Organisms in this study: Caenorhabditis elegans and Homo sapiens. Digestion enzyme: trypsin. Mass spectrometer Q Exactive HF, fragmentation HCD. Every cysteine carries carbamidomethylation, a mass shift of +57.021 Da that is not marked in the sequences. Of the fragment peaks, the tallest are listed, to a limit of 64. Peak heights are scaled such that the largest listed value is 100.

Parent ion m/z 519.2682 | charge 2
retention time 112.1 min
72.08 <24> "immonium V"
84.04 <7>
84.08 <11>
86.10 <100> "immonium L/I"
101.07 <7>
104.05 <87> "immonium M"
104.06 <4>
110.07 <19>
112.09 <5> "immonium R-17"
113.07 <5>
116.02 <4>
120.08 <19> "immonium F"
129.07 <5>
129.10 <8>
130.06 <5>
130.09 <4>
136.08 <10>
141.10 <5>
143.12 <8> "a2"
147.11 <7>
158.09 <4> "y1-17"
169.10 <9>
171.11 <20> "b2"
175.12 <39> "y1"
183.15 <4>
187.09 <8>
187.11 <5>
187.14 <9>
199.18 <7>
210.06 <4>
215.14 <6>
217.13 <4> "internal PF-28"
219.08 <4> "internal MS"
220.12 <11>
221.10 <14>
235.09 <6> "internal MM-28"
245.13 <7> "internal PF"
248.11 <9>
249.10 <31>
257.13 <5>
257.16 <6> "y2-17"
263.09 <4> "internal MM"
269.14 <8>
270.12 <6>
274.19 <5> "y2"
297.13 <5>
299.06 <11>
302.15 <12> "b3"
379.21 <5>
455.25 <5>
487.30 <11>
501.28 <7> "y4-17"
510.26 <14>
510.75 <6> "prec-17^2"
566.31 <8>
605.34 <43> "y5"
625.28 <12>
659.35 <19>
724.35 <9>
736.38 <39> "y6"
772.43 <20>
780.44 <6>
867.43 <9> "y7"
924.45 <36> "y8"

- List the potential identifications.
  LGMMSPFVR
Match probability: 0.99

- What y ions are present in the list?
  y1, y2, y5, y6, y7 and y8.